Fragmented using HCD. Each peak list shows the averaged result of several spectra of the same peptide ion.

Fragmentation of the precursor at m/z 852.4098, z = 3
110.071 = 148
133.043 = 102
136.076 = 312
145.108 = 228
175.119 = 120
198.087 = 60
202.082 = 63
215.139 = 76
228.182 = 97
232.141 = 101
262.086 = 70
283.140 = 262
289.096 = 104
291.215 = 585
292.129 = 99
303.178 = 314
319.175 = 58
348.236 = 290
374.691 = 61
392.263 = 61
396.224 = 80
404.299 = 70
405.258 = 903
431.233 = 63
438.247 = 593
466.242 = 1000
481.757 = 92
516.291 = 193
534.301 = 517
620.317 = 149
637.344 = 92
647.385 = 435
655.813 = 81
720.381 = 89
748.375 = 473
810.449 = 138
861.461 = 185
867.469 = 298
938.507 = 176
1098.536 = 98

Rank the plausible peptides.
{"[iTRAQ4plex]-SAYPGQITSNM[Oxidation]FC[Carbamidomethyl]AGYLEGGK[iTRAQ4plex]": 0.99}

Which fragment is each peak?
291.215 -> y_1, 348.236 -> y_2, 405.258 -> y_3, 534.301 -> y_4, 647.385 -> y_5, 810.449 -> y_6, 867.469 -> y_7, 938.507 -> y_8, 1098.536 -> y_9, 232.141 -> b_1, 303.178 -> b_2, 466.242 -> b_3, 620.317 -> b_5, 748.375 -> b_6, 861.461 -> b_7, 516.291 -> y_4-H2O, 438.247 -> a_3, 720.381 -> a_6, 202.082 -> SN internal, 215.139 -> IT internal, 262.086 -> NM[Oxidation] internal, 283.140 -> PGQ internal, 289.096 -> C[Carbamidomethyl]AG internal, 292.129 -> AGY internal, 396.224 -> PGQI internal, 133.043 -> imm(C(cam)), 136.076 -> imm(Y), 145.108 -> whole tag

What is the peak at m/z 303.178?
For m/z 303.178, the assignment is b_2: the first 2 residues (SA), charge 1+.